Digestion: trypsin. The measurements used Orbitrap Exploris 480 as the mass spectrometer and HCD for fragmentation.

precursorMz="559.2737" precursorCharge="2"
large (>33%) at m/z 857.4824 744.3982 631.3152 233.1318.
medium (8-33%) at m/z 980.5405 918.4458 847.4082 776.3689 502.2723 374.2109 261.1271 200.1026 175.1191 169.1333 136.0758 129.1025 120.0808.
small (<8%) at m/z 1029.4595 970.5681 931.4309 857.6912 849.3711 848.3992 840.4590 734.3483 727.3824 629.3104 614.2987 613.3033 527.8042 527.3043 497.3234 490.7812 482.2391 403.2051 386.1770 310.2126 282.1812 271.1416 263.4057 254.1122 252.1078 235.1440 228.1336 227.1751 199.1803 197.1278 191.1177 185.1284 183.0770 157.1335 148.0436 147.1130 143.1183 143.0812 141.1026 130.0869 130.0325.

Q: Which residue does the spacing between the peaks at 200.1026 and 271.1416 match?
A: Gap 71.0390: alanine (A), residue mass 71.0371.

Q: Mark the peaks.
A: 175.12 y_1; 482.24 y_4; 629.31 y_5; 776.37 y_6; 847.41 y_7; 918.45 y_8; 200.10 b_2; 271.14 b_3; 1029.46 y_9-NH3; 183.08 b_2-NH3; 254.11 b_3-NH3; 120.08 immonium F; 136.08 immonium Y

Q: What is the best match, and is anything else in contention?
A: AQAAFFGSYR - secure, 99%

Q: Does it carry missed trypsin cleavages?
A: None.

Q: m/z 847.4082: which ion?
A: Ion: y_7. m/z: 847.4082. Corresponds to the last 7 residues (AFFGSYR), charge 1+.

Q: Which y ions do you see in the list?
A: y1, y4, y5, y6, y7 and y8.

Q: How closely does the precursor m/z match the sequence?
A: The deviation from the calculated m/z of 559.2749 is -2.1 ppm.